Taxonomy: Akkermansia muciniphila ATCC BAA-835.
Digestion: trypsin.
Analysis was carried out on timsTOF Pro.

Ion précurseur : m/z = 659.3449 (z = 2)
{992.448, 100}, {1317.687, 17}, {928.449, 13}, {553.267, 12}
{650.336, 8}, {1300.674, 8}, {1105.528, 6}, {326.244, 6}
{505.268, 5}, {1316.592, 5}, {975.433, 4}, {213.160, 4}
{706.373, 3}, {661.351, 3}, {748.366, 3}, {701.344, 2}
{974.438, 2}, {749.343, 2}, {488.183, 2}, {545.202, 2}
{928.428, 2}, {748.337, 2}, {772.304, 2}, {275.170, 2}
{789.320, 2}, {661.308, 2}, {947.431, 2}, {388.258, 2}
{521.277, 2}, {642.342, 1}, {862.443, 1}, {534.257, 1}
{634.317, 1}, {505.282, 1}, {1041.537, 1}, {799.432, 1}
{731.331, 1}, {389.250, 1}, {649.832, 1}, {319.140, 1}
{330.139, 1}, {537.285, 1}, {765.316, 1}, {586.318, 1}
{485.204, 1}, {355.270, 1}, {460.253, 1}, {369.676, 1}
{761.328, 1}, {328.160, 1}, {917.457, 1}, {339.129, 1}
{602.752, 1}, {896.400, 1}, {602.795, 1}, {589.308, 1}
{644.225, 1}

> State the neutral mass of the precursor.
1316.675 Da. Working: subtract the proton mass 1.00728 from the m/z, then multiply by 2.

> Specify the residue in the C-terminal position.
K, lysine.

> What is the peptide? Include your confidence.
{"LVIPM(ox)NEGPFGK": "secure, 99%"}

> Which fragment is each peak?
[(213.160, "b2"), (326.244, "b3"), (488.183, "int. PM(ox)NE"), (505.282, "y5"), (545.202, "int. PM(ox)NEG"), (553.267, "y10++"), (602.795, "y11++"), (634.317, "y6"), (650.336, "p-H2O++"), (731.331, "y7-NH3"), (748.366, "y7"), (928.449, "y9-CH4SO"), (974.438, "y9-H2O"), (975.433, "y9-NH3"), (992.448, "y9"), (1041.537, "y10-CH4SO"), (1105.528, "y10"), (1317.687, "p")]

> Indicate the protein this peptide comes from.
exo-alpha-sialidase (Amuc_0625, B2UPI5), residues 216 to 227.

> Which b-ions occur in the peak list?
b2 and b3.

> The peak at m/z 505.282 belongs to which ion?
m/z 505.282 is assigned as y5, that is, the last 5 residues (GPFGK), charge 1+.

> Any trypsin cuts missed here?
No site was missed.